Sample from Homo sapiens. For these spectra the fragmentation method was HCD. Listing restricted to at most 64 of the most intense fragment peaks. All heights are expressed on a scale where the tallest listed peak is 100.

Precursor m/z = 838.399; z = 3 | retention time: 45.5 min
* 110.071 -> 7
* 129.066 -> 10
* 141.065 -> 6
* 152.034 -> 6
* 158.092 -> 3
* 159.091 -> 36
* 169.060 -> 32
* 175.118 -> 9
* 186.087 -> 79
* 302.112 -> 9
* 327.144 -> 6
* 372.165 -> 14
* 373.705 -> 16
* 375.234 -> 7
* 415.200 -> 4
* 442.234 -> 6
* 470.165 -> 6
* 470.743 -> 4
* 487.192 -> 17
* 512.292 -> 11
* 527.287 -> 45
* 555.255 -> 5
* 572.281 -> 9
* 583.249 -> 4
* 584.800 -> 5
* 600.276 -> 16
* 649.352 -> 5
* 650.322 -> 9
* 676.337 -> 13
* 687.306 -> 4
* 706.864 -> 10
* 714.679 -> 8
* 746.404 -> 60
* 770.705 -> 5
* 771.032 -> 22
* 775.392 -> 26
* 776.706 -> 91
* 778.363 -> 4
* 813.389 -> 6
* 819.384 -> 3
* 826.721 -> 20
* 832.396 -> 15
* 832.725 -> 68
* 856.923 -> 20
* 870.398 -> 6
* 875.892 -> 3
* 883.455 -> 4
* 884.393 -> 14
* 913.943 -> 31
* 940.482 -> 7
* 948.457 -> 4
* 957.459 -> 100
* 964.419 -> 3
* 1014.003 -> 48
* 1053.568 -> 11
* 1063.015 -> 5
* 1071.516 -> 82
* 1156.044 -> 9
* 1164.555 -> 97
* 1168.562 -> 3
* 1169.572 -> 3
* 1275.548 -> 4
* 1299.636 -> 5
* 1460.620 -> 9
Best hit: GQWDLSNYHLMDLGHPHHSIR
Confidence in the match: high
Formula: C111H161N35O31S | Theoretical neutral mass: 2512.1818 Da | Source protein: C-Jun-amino-terminal kinase-interacting protein 3 (MAPK8IP3, Q9UPT6) | Position in protein: 1030-1050 | Stretches of unproven order: G1-Q2, S19-I20
Assignments:
Imm-H 110.071
a2 158.092
Imm-W 159.091
b2-NH3 169.060
y1 175.118
b2 186.087
internal WD 302.112
b3 372.165
y6²⁺ 373.705
y3 375.234
y7²⁺ 442.234
b4-NH3 470.165
y8²⁺ 470.743
b4 487.192
y4 512.292
y9²⁺ 527.287
a5 572.281
b5-NH3 583.249
y10²⁺ 584.800
b5 600.276
y5 649.352
y11²⁺ 650.322
b6 687.306
y12²⁺ 706.864
y18³⁺ 714.679
y6 746.404
y13²⁺ 775.392
y19³⁺ 776.706
precursor-H2O³⁺ 832.396
precursor-NH3³⁺ 832.725
y14²⁺ 856.923
y7 883.455
b15²⁺ 884.393
y15²⁺ 913.943
y8 940.482
y16-H2O²⁺ 948.457
y16²⁺ 957.459
b8 964.419
y17²⁺ 1014.003
y9 1053.568
y18²⁺ 1071.516
y19-NH3²⁺ 1156.044
y19²⁺ 1164.555
y11 1299.636
b12 1460.620